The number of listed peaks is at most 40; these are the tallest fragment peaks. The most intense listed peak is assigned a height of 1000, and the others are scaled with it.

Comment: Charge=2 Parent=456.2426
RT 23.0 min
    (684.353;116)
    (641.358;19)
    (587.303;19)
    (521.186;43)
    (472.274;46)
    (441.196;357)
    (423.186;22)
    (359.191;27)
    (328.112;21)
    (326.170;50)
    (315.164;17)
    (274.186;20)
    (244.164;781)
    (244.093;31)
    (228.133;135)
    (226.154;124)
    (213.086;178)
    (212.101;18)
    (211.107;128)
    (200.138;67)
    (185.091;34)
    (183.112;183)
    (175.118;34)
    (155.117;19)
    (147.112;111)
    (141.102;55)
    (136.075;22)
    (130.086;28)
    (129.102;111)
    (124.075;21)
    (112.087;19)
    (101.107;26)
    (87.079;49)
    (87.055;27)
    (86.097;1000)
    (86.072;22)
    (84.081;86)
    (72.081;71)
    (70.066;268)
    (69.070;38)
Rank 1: INPDIDPK, probability 99%
PTMs: none | Calculated mass: 910.4760 Da | Mass error: -5.9 ppm | Intensity explained: 85% | Protein match: Diaminopimelate decarboxylase (lysA, A0A0K2G781) | Order not fixed by the main ion series: I1-N2
Peaks accounted for: 70.066 [Imm-P]; 84.081 [Imm-K-NH3]; 86.097 [Imm-L/I]; 87.055 [Imm-N]; 101.107 [Imm-K]; 129.102 [y1-H2O]; 130.086 [y1-NH3]; 147.112 [y1]; 185.091 [internal PD-CO]; 200.138 [a2]; 211.107 [b2-NH3]; 212.101 [internal NP]; 213.086 [internal PD]; 226.154 [y2-H2O]; 228.133 [b2]; 244.164 [y2]; 326.170 [internal PDI]; 359.191 [y3]; 423.186 [b4-NH3]; 441.196 [internal PDID]; 472.274 [y4]; 587.303 [y5]; 684.353 [y6]

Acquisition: Sample origin: Nitrospira moscoviensis. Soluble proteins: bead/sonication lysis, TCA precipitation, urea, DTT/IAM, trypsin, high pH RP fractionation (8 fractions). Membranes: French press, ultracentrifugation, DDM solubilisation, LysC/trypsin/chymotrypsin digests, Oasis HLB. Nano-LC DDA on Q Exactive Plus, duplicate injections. The sample: run type: fraction series; strain: M-1; genome: NZ_CP011801.1; material: cells; medium: NOB mineral salts medium with nitrite; setting: membrane bioreactor, steady state; extract: soluble protein fraction, high pH reversed-phase fractionated; fraction: high pH fraction 1. The proteins underwent trypsin digestion.